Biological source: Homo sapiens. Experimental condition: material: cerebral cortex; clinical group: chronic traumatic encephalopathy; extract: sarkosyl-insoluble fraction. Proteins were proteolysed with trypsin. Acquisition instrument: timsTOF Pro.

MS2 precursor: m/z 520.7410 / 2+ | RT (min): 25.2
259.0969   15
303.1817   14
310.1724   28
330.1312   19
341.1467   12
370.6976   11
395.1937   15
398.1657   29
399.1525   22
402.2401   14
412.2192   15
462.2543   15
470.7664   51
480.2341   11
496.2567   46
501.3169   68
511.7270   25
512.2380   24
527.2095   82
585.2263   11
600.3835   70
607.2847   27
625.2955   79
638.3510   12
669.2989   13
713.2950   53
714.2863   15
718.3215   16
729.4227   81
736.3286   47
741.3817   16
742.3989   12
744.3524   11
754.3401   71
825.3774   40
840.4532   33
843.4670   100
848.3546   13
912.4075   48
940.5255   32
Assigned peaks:
y2	310.1724
y3	496.2567
y4	625.2955
y5	754.3401
y6	825.3774
y7	912.4075
y4-H2O	607.2847
y5-H2O	736.3286
b4-H2O	398.1657
b4-NH3	399.1525
b5-H2O	527.2095
b6-H2O	713.2950
p-H2O^2+	511.7270
internal-AEE	330.1312
Best hit: QSAEEWYK (almost certain, 99%)
Chemical formula: C47H65N11O16
Calculated mass: 1039.4611 Da
Error: +6.1 ppm
Bonds covered: 6 of 7
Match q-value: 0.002
Taxon: Homo sapiens
Measured neutral mass: 1039.467 Da
Cleavage: one end was not made by the enzyme